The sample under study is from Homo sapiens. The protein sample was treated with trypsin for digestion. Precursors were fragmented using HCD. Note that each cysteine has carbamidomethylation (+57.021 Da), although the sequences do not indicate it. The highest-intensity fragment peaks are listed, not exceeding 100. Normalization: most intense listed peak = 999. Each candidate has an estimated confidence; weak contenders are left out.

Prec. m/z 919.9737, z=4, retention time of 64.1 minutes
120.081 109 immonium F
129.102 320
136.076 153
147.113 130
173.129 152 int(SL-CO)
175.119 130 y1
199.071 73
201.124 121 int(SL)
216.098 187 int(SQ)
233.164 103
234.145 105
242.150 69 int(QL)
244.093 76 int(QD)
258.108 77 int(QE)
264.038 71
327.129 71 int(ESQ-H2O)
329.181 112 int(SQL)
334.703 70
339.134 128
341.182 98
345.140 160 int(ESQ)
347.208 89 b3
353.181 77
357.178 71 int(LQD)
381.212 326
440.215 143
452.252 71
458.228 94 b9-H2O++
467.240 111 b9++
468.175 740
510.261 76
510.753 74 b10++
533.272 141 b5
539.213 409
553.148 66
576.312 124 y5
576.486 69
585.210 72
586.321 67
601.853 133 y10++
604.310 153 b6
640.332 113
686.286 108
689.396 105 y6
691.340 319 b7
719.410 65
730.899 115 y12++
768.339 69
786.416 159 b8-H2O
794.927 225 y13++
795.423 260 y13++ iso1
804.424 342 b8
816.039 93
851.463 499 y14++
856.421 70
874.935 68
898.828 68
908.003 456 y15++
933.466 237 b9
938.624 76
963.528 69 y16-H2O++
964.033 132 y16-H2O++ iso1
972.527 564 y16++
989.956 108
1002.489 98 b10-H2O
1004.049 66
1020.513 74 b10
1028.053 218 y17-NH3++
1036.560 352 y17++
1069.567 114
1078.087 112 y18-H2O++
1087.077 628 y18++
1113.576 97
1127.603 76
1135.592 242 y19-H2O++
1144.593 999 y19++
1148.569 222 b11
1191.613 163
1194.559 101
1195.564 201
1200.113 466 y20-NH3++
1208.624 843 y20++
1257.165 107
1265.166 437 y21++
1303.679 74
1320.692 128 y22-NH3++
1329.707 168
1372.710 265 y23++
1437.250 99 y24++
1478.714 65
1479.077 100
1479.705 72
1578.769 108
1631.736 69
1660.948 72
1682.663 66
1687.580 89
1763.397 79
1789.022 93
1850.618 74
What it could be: {"FAKDAASLESQLQDTQELLQEETRQKLNLSSR": 0.99}
Modified residues: none; Formula: C155H258N46O57; Calculated mass: 3675.8704 Da; Mass error: -1.3 ppm; Bond coverage: 21 of 31; Protein: Myosin-10 (MYH10, P35580); Stretches of unproven order: F1-K3, D4-A5, T23-K26, N28-S31